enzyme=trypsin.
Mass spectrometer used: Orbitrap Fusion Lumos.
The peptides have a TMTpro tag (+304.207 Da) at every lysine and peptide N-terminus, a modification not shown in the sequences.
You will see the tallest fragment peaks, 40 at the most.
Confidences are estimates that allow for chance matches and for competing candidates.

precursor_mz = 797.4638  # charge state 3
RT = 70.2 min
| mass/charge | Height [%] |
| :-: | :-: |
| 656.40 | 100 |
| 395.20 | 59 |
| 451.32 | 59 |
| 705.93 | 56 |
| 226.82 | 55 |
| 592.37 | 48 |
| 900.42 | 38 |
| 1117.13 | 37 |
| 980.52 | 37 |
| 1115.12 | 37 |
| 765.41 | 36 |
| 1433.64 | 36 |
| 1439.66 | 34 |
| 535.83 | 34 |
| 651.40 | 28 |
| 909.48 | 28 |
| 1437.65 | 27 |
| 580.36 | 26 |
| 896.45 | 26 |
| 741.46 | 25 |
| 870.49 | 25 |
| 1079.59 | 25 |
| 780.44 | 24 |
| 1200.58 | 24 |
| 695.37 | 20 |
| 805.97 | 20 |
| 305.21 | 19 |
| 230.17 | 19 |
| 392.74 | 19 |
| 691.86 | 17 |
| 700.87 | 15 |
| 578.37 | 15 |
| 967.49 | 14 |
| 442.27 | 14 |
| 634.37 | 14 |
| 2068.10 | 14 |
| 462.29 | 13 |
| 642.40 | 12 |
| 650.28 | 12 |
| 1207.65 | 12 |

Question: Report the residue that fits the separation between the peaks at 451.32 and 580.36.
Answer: The gap comes to 129.04. The residue that fits is glutamate (E), residue mass 129.04.

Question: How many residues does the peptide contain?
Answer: Residue count: 13.

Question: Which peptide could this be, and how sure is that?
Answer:
1. GKEFIQVAEEAEK: very strong, 99%

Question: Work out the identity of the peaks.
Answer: 305.21 = cleaved tag | 451.32 = y1+ | 462.29 = b3++ | 535.83 = b4++ | 580.36 = y2+ | 592.37 = b5++ | 634.37 = y3-NH3+ | 651.40 = y3+ | 656.40 = b6++ | 705.93 = b7++ | 741.46 = b8++ | 780.44 = y4+ | 805.97 = b9++ | 870.49 = b10++ | 909.48 = y5+ | 980.52 = y6+ | 1079.59 = y7+ | 1207.65 = y8+
Likely interfering peptide: FQDVGSFDYGR (2+, m/z 797.89): 395.20 = y3+ | 695.37 = b3+ | 900.42 = y8+ | 1200.58 = b8+